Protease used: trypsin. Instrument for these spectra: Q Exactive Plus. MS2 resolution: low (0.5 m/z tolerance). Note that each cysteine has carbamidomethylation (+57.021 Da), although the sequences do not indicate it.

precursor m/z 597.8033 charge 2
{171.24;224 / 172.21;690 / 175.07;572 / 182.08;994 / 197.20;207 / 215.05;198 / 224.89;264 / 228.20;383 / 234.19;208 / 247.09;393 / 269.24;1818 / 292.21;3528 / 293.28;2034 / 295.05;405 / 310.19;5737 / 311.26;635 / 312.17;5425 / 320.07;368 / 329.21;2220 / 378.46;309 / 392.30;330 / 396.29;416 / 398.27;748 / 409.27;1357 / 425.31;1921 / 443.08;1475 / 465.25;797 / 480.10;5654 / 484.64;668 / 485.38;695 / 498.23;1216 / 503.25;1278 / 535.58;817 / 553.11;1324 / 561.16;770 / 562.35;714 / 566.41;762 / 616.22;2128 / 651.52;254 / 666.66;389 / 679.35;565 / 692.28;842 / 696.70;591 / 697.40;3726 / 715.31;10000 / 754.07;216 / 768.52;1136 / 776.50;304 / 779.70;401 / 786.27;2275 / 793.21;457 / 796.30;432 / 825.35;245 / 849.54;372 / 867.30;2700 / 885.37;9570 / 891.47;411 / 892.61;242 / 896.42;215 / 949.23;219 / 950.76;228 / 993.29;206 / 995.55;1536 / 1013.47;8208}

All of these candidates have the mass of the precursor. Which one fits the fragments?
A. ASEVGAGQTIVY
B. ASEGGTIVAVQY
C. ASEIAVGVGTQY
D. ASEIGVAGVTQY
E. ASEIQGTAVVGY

Which one? B, ASEGGTIVAVQY. Matched b and y ions stand at 2 for A, 12 for B, 4 for C, 4 for D and 3 for E.

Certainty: 99%
Ions assigned:
* 182.08 = y1
* 292.21 = y2-18
* 310.19 = y2
* 409.27 = y3
* 480.10 = y4
* 503.25 = b6
* 561.16 = y5-18
* 616.22 = b7
* 692.28 = y6
* 697.40 = b8-18
* 715.31 = b8
* 768.52 = b9-18
* 786.27 = b9
* 867.30 = b10-18
* 885.37 = b10
* 995.55 = b11-18
* 1013.47 = b11